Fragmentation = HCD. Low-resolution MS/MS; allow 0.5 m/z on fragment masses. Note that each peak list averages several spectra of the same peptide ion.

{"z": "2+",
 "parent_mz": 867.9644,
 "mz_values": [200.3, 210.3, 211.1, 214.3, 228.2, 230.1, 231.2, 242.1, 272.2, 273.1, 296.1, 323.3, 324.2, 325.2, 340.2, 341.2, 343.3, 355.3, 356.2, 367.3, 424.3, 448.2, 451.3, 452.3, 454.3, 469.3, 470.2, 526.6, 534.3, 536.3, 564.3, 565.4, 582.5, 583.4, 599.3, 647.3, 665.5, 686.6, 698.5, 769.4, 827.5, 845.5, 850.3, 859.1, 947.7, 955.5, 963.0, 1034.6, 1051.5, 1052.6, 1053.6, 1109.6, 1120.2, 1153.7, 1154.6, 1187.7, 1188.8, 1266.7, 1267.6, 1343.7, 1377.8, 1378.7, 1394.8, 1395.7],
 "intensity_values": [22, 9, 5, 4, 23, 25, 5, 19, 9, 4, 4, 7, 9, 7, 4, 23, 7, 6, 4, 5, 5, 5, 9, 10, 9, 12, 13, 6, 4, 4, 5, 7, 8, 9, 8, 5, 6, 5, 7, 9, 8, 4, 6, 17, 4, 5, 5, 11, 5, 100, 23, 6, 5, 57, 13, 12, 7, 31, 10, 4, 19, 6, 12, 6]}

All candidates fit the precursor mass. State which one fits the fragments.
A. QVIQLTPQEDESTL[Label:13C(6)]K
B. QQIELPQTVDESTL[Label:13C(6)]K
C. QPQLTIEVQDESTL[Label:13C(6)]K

Answer: A, QVIQLTPQEDESTL[Label:13C(6)]K. Matched b and y fragment ions: 15 for A, 4 for B and 4 for C.

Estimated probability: 0.99
Assignments:
* 200.3 = a2
* 210.3 = b2-H2O
* 228.2 = b2
* 323.3 = b3-H2O
* 324.2 = b3-NH3
* 341.2 = b3
* 367.3 = y3
* 451.3 = b4-H2O
* 452.3 = b4-NH3
* 454.3 = y4
* 469.3 = b4
* 564.3 = b5-H2O
* 582.5 = b5
* 583.4 = y5
* 665.5 = b6-H2O
* 698.5 = y6
* 827.5 = y7
* 859.1 = precursor-H2O 2+
* 955.5 = y8
* 1034.6 = y9-H2O
* 1052.6 = y9
* 1053.6 = y9 isotope
* 1153.7 = y10
* 1154.6 = y10 isotope
* 1266.7 = y11
* 1267.6 = y11 isotope
* 1377.8 = y12-NH3
* 1378.7 = y12-NH3 isotope
* 1394.8 = y12
* 1395.7 = y12 isotope